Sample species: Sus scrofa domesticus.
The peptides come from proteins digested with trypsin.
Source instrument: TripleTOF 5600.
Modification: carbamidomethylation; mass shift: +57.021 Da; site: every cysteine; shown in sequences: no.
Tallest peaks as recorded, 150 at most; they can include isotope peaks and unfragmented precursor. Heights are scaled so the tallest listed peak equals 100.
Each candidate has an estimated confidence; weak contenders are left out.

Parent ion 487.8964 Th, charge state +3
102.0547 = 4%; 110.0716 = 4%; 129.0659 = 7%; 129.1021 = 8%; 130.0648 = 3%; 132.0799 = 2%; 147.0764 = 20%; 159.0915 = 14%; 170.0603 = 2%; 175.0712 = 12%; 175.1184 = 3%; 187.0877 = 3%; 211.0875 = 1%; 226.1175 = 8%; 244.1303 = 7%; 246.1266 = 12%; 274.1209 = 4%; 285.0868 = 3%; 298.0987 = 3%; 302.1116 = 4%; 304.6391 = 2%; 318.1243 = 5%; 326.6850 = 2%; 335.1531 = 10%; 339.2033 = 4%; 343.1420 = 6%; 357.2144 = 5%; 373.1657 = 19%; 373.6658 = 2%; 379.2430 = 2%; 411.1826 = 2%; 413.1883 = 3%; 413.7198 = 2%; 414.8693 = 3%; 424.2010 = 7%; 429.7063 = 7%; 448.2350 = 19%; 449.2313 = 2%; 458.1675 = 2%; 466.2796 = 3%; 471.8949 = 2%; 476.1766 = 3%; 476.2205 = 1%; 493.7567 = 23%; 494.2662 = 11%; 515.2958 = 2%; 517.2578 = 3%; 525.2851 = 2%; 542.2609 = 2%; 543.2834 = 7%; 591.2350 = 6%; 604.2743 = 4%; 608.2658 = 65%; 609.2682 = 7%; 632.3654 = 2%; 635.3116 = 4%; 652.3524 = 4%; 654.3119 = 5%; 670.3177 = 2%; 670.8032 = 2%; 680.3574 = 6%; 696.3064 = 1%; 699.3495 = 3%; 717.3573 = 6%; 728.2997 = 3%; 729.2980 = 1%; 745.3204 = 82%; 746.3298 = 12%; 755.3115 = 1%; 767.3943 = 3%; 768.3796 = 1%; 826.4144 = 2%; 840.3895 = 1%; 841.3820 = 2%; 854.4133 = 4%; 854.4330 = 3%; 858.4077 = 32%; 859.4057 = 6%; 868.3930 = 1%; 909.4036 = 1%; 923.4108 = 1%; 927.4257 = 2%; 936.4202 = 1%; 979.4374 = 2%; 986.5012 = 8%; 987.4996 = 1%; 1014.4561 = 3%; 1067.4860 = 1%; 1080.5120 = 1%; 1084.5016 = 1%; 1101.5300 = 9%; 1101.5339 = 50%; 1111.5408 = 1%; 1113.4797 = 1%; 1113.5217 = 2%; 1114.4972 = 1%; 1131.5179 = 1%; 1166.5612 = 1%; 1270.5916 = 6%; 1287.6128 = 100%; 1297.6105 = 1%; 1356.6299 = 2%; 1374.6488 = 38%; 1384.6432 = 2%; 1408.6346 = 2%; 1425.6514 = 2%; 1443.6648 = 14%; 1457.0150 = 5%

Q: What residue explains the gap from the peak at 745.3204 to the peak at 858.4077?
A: The residue mass of leucine or isoleucine (L/I) is 113.0841, which matches the gap of 113.0873.

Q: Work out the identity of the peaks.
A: 110.0716 [imm(H)], 147.0764 [a2], 159.0915 [imm(W)], 175.0712 [b2], 175.1184 [y1], 244.1303 [internal DK], 274.1209 [internal SW], 298.0987 [internal HC], 302.1116 [internal WD], 304.6391 [y4++], 318.1243 [y2-NH3], 335.1531 [y2], 343.1420 [b3-H2O], 357.2144 [internal DKI], 373.1657 [y5++], 373.6658 [y5++ isotope], 379.2430 [internal KIH], 411.1826 [internal IHC], 429.7063 [y6++], 448.2350 [y3], 458.1675 [b4-H2O], 476.1766 [b4], 493.7567 [y7++], 542.2609 [y8-H2O++], 591.2350 [y4-NH3], 604.2743 [b5], 608.2658 [y4], 609.2682 [y4 isotope], 635.3116 [y9-H2O++], 699.3495 [b6-H2O], 717.3573 [b6], 728.2997 [y5-NH3], 729.2980 [y5-NH3 isotope], 745.3204 [y5], 746.3298 [y5 isotope], 841.3820 [y6-NH3], 854.4133 [b7], 858.4077 [y6], 859.4057 [y6 isotope], 986.5012 [y7], 987.4996 [y7 isotope], 1014.4561 [b8], 1084.5016 [y8-NH3], 1101.5300 [y8], 1270.5916 [y9-NH3], 1287.6128 [y9], 1356.6299 [y10-H2O], 1374.6488 [y10]

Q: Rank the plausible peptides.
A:
1. SSWDKIHCICR - 0.99

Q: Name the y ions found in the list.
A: y1, y2, y3, y4, y5, y6, y7, y8, y9 and y10.

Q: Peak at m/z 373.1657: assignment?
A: m/z 373.1657 is assigned as y5++, that is, the last 5 residues (HCICR), charge 2+.